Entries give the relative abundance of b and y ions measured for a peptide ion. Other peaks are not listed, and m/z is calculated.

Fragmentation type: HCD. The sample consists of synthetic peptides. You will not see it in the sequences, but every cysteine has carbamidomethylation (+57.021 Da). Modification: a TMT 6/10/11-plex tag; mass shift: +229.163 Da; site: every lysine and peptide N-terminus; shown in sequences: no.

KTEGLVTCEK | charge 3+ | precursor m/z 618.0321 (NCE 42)
(294.218, 9)[b1++] (333.178, 6)[y3++] (344.742, 10)[b2++]
(376.276, 64)[y1+] (383.702, 1)[y4++] (409.263, 48)[b3++]
(437.774, 100)[b4++] (494.316, 86)[b5++] (505.318, 39)[y2+]
(543.850, 28)[b6++] (587.428, 14)[b1+] (594.374, 10)[b7++]
(665.349, 39)[y3+] (674.389, 3)[b8++] (688.476, 4)[b2+]
(738.910, 3)[b9++] (766.397, 62)[y4+] (817.518, 9)[b3+]
(865.465, 16)[y5+] (874.540, 20)[b4+] (978.549, 2)[y6+]
(987.624, 17)[b5+] (1035.571, 7)[y7+] (1086.692, 6)[b6+]
(1164.613, 2)[y8+] (1187.740, 2)[b7+] (1265.661, 5)[y9+]
(1476.813, 1)[b9+]

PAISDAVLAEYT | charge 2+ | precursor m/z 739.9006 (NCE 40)
(120.066, 5)[y1+] (283.129, 10)[y2+] (398.260, 22)[b2+]
(511.344, 26)[b3+] (598.376, 7)[b4+] (713.403, 77)[b5+]
(784.440, 100)[b6+] (883.509, 73)[b7+] (996.593, 11)[b8+]
(1067.630, 5)[b9+] (1196.672, 2)[b10+]

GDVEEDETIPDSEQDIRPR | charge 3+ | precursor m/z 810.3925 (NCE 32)
(175.119, 5)[y1+] (214.640, 2)[y3++] (271.182, 100)[y4++]
(272.172, 15)[y2+] (287.192, 1)[b1+] (328.696, 2)[y5++]
(392.725, 12)[y6++] (402.219, 13)[b2+] (428.273, 3)[y3+]
(457.246, 2)[y7++] (500.762, 69)[y8++] (541.357, 15)[y4+]
(606.802, 51)[y10++] (630.330, 18)[b4+] (656.384, 3)[y5+]
(663.344, 6)[y11++] (713.868, 8)[y12++] (759.372, 17)[b5+]
(778.389, 25)[y13++] (784.442, 3)[y6+] (835.903, 4)[y14++]
(874.399, 35)[b6+] (900.424, 4)[y15++] (913.485, 1)[y7+]
(964.945, 1)[y16++] (1000.517, 6)[y8+] (1003.442, 18)[b7+]
(1014.479, 6)[y17++] (1079.503, 5)[b17++] (1104.489, 26)[b8+]
(1115.544, 2)[y9+] (1128.029, 3)[b18++] (1212.597, 25)[y10+]
(1217.573, 14)[b9+] (1429.653, 8)[b11+] (1888.813, 4)[b15+]

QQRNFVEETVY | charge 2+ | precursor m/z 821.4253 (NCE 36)
(182.081, 11)[y1+] (281.150, 5)[y2+] (358.229, 11)[b1+]
(452.254, 17)[b5++] (486.287, 8)[b2+] (501.788, 18)[b6++]
(566.309, 64)[b7++] (630.830, 100)[b8++] (642.388, 4)[b3+]
(681.354, 56)[b9++] (730.888, 10)[b10++] (756.431, 4)[b4+]
(903.500, 8)[b5+] (1002.568, 8)[b6+] (1131.611, 16)[b7+]
(1156.563, 3)[y9+] (1260.653, 21)[b8+] (1284.622, 4)[y10+]
(1361.701, 8)[b9+] (1460.770, 1)[b10+]

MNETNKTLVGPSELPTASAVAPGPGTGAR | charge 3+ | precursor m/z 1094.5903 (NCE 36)
(175.119, 3)[y1+] (361.211, 5)[b1+] (475.254, 3)[b2+]
(558.299, 4)[y6+] (588.826, 9)[b6++] (604.296, 7)[b3+]
(615.321, 4)[y7+] (639.350, 29)[b7++] (695.892, 50)[b8++]
(705.344, 2)[b4+] (712.374, 42)[y8+] (745.426, 53)[b9++]
(773.937, 31)[b10++] (783.411, 22)[y9+] (819.387, 4)[b5+]
(822.463, 2)[b11++] (865.979, 13)[b12++] (882.479, 13)[y10+]
(930.500, 57)[b13++] (953.516, 10)[y11+] (987.043, 41)[b14++]
(1040.548, 19)[y12+] (1086.093, 4)[b16++] (1111.585, 13)[y13+]
(1121.611, 3)[b17++] (1165.127, 5)[b18++] (1176.645, 3)[b6+]
(1200.646, 4)[b19++] (1212.633, 9)[y14+] (1250.180, 2)[b20++]
(1277.692, 9)[b7+] (1285.699, 3)[b21++] (1309.686, 100)[y15+]
(1390.776, 12)[b8+] (1422.770, 14)[y16+] (1461.280, 3)[y28++]
(1489.845, 13)[b9+] (1546.866, 6)[b10+] (1551.812, 5)[y17+]
(1554.326, 3)[b28++] (1638.845, 4)[y18+] (1735.897, 8)[y19+]
(1792.919, 21)[y20+] (1891.987, 4)[y21+] (1973.078, 2)[b14+]

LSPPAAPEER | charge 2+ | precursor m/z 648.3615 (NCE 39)
(175.119, 74)[y1+] (304.162, 87)[y2+] (343.254, 98)[b1+]
(385.196, 7)[y7++] (430.286, 100)[b2+] (433.204, 1)[y3+]
(433.722, 9)[y8++] (527.339, 4)[b3+] (530.257, 20)[y4+]
(601.294, 9)[y5+] (672.331, 6)[y6+] (695.429, 25)[b5+]
(766.466, 31)[b6+] (769.384, 22)[y7+] (866.437, 55)[y8+]
(953.469, 40)[y9+] (992.561, 7)[b8+] (1121.604, 5)[b9+]

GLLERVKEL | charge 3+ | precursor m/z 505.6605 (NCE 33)
(132.102, 7)[y1+] (261.145, 9)[y2+] (399.755, 46)[b5++]
(400.276, 43)[b2+] (437.290, 100)[y5++] (449.290, 33)[b6++]
(513.360, 69)[b3+] (558.353, 14)[y7++] (614.895, 10)[y8++]
(618.402, 46)[y3+] (642.402, 51)[b4+] (717.471, 40)[y4+]

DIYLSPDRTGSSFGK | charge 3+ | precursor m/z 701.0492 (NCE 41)
(345.197, 100)[b1+] (376.276, 16)[y1+] (433.297, 34)[y2+]
(458.281, 50)[b2+] (534.804, 29)[y8++] (580.366, 18)[y3+]
(592.317, 1)[y9++] (595.324, 5)[b8++] (621.345, 63)[b3+]
(640.843, 6)[y10++] (667.398, 13)[y4+] (684.359, 7)[y11++]
(734.429, 33)[b4+] (740.901, 5)[y12++] (754.430, 9)[y5+]
(761.391, 1)[b12++] (811.451, 17)[y6+] (821.461, 29)[b5+]
(863.436, 2)[b14++] (878.975, 13)[y14++] (912.499, 19)[y7+]
(918.513, 1)[b6+] (1033.540, 8)[b7+] (1280.680, 2)[y10+]
(1367.712, 1)[y11+] (1480.796, 1)[y12+]

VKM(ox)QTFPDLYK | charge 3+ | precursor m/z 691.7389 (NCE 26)
(432.755, 14)[y5++] (531.823, 29)[b5++] (539.339, 14)[y2+]
(605.357, 100)[b6++] (652.423, 43)[y3+] (711.397, 43)[b8++]
(864.503, 86)[y5+]